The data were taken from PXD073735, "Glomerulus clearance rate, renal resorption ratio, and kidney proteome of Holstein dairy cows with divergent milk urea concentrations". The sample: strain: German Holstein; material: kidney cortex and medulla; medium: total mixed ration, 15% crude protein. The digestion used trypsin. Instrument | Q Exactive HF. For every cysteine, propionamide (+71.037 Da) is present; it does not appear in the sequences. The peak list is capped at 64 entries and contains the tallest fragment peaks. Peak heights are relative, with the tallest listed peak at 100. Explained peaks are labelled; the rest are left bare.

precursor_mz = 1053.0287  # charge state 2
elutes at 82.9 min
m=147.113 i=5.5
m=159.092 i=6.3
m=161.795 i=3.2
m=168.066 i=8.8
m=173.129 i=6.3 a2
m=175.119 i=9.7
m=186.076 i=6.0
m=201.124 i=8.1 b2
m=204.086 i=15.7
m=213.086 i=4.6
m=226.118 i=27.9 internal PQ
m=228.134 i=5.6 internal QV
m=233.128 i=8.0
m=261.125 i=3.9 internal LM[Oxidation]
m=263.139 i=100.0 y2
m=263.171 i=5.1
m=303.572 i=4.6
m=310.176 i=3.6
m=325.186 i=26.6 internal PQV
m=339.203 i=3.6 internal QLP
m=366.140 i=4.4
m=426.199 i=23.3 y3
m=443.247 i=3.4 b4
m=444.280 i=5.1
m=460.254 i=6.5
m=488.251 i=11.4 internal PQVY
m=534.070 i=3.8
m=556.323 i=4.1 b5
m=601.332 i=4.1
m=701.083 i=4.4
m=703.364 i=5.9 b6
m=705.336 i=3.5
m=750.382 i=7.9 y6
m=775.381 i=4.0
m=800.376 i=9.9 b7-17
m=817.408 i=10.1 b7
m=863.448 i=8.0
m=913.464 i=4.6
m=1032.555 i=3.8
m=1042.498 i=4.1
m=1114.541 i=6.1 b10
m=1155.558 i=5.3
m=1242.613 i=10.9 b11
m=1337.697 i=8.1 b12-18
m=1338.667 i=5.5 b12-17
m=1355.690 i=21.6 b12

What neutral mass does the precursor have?
The m/z less the proton mass (1.00728), all multiplied by 2, is 2104.043 Da.

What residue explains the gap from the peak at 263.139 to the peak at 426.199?
The observed gap, 163.060, agrees with the residue mass of tyrosine (Y), 163.063.

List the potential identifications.
* TVLELM[Oxidation]NPEAQLPQVYPF, probability 0.99

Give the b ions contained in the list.
b2, b4, b5, b6, b7, b10, b11 and b12.

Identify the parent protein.
Ras GTPase-activating-like protein IQGAP1 (IQGAP1, A0A3Q1MIB0), residues 407 to 424.

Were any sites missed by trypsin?
The peptide contains none.